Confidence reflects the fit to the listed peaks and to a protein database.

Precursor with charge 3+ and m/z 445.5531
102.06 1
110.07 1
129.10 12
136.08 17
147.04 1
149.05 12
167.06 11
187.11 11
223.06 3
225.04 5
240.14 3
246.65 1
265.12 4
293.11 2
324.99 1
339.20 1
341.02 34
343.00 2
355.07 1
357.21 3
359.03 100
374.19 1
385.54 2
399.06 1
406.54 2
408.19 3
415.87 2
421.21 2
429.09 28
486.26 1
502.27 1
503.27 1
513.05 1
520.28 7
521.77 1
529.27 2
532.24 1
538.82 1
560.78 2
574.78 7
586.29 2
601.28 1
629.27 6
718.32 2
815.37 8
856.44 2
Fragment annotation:
187.11 y2
718.32 y7
815.37 y8
408.19 y8++
521.77 y10++
586.29 y11++
293.11 b2
421.21 b3
520.28 b4
574.78 b10++
502.27 b4-H2O
265.12 a2
339.20 int. EKV-H2O
357.21 int. EKV
629.27 int. PGEKGC[Carbamidomethyl]
102.06 E immonium
136.08 Y immonium
Match: YEKVPGEKGC[Carbamidomethyl]PA
Estimated confidence: confident
Calculated monoisotopic mass: 1333.6336 Da
Error: +2.9 ppm
Share of listed intensity explained: 25%
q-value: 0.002
Protein: Transforming growth factor-beta-induced protein ig-h3 (TGFBI, Q15582)
Taxon: Homo sapiens
Residues whose order the peaks leave open: G6-C10, P11-A12

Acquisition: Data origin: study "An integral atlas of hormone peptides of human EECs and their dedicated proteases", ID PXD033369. The sample was sourced from Homo sapiens. Sample conditions: genotype: wild type. No protease step here; the peptides were measured undigested. The mass spectrometer was Orbitrap Exploris 480.